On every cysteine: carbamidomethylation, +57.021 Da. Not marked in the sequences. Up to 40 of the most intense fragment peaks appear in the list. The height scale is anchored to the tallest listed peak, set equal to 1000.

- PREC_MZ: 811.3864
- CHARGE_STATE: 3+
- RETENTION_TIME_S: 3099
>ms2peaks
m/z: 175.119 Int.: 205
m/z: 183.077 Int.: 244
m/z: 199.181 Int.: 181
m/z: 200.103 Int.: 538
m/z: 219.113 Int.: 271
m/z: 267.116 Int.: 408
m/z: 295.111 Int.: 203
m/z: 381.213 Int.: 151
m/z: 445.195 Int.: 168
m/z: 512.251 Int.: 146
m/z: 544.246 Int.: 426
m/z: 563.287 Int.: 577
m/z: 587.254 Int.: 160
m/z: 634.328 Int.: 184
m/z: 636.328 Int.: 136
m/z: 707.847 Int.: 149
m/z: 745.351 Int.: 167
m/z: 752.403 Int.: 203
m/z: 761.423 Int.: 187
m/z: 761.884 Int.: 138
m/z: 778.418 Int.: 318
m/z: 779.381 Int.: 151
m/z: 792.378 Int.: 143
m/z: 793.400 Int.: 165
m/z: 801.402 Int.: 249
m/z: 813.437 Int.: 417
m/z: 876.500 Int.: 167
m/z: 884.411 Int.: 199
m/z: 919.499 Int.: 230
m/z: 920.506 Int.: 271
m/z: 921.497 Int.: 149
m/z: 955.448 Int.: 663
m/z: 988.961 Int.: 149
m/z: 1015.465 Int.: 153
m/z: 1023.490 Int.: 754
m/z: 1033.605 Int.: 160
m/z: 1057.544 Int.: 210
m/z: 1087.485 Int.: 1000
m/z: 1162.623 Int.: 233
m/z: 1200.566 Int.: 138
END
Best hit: AQWGSNM(ox)QVTLIPTHDSEVM(ox)R
Match confidence: probable
Alternative assignments: none close
Formula: C102H162N30O35S2 | Intensity explained: 35% | Cleavages seen: 6 of 20
Fragment annotation: 175.12 [y1]; 183.08 [b2-NH3]; 200.10 [b2]; 445.20 [y7++]; 544.25 [y9++]; 707.85 [y12++]; 1015.47 [y18-NH3++]; 1023.49 [y9-CH4SO]; 1087.49 [y9]; 1200.57 [y10]

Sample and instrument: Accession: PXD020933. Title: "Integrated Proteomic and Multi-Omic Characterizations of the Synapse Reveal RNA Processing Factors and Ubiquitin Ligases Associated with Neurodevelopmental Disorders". Species listed for the study: Homo sapiens and Mus musculus. Experimental condition: strain: hiPSC-derived induced neurons; material: induced neurons; time: 3 weeks; extract: postsynaptic density fraction. Protein cleavage by trypsin. Mass spectrometer Q Exactive, fragmentation HCD.